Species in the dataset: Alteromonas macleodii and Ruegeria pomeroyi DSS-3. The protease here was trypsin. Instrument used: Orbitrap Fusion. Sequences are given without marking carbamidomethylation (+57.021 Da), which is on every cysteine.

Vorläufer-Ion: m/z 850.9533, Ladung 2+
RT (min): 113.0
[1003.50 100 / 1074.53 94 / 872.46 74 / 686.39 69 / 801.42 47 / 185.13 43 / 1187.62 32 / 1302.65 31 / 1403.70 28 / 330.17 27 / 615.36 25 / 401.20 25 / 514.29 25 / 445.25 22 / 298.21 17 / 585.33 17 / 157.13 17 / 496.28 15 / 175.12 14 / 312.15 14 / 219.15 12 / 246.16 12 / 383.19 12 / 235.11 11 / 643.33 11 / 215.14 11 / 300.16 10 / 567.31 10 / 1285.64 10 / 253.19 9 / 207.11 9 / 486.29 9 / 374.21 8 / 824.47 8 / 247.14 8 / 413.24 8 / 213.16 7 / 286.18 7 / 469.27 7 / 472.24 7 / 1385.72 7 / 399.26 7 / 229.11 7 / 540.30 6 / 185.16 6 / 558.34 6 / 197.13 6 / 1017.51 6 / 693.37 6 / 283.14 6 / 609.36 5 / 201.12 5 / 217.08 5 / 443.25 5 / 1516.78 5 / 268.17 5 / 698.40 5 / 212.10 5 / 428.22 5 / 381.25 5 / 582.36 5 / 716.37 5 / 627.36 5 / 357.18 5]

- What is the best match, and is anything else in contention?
  LALTDLAMADAGIAQAR - 0.99

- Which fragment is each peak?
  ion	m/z
a2	157.13
y1	175.12
b2	185.13
int(LT-18)	197.13
int(LT)	215.14
int(TD)	217.08
y2	246.16
int(ALT-18)	268.17
int(ALT)	286.18
b3	298.21
int(DLA)	300.16
int(LTD-18)	312.15
int(LTD)	330.17
y3	374.21
b4-18	381.25
b4	399.26
int(ALTD)	401.20
y4-17	428.22
int(LTDL)	443.25
y4	445.25
a5	486.29
b5-18	496.28
b5	514.29
y5	558.34
b6-18	609.36
y6	615.36
b6	627.36
y7	686.39
y8	801.42
y9	872.46
y10	1003.50
y11	1074.53
y12	1187.62
y13	1302.65
y14	1403.70
y15	1516.78